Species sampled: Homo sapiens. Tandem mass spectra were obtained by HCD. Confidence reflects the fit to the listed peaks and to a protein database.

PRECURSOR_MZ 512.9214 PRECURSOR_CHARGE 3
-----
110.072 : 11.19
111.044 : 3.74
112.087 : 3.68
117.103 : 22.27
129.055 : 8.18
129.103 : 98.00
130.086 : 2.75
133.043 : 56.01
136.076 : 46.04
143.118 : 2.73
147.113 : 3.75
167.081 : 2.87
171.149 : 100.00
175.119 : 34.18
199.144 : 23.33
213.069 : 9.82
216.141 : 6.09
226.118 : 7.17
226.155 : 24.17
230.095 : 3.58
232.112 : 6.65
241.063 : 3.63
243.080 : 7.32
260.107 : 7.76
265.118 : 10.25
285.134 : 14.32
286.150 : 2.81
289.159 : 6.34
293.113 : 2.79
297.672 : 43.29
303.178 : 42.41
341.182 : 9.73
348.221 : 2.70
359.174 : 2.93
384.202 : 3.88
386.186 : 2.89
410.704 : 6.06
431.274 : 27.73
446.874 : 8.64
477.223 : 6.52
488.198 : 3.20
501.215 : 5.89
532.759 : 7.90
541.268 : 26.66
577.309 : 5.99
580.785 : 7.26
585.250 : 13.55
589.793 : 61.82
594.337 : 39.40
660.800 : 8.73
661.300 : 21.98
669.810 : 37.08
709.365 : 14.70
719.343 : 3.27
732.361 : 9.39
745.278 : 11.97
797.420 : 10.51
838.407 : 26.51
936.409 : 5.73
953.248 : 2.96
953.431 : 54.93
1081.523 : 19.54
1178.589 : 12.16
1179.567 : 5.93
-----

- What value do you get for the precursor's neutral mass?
  1535.742 Da, from (m/z − 1.00728) × 3.

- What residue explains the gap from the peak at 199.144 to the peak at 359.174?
  The gap amounts to 160.030; the matching residue is cysteine (C) with carbamidomethylation at residue mass 160.031.

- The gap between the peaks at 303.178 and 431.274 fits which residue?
  Measured gap 128.096 versus residue mass 128.095: a match to lysine (K).

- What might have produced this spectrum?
  VVC[Carbamidomethyl]PKDEDYKQR (99%)

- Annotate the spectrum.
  [(171.149, "a(2)"), (589.793, "y(9)^2"), (133.043, "immonium C(cam)"), (953.431, "y(7)"), (136.076, "immonium Y"), (297.672, "y(4)^2"), (303.178, "y(2)"), (594.337, "y(4)"), (669.810, "y(10)^2"), (175.119, "y(1)"), (431.274, "y(3)"), (541.268, "y(8)^2"), (838.407, "y(6)"), (226.155, "int(PK)"), (199.144, "b(2)"), (661.300, "y(10)-NH3^2"), (1081.523, "y(8)"), (709.365, "y(5)"), (585.250, "int(PKDED)"), (1178.589, "y(9)"), (341.182, "int(PKD)"), (660.800, "y(10)-H2O^2"), (446.874, "y(10)^3"), (532.759, "y(8)-NH3^2"), (260.107, "int(VC[Carbamidomethyl])"), (580.785, "y(9)-H2O^2"), (232.112, "int(VC[Carbamidomethyl]-CO)"), (477.223, "y(7)^2"), (289.159, "y(4)-NH3^2"), (216.141, "y(3)^2"), (410.704, "y(6)-H2O^2"), (577.309, "y(4)-NH3"), (501.215, "int(C[Carbamidomethyl]PKD)"), (936.409, "y(7)-NH3"), (112.087, "immonium R-NH3"), (719.343, "y(11)^2"), (488.198, "int(KDED)"), (359.174, "b(3)"), (386.186, "int(C[Carbamidomethyl]PK)"), (286.150, "y(2)-NH3")]